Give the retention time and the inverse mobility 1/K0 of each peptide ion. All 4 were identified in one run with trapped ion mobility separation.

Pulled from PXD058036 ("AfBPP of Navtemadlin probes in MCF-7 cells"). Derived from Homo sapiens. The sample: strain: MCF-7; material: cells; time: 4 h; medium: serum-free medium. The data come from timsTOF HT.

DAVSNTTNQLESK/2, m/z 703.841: 6.7 min, 1/K0 0.943
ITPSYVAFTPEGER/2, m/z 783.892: 11.7 min, 1/K0 1.024
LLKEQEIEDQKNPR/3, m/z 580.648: 5.1 min, 1/K0 0.879
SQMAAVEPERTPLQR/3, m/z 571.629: 7.6 min, 1/K0 0.862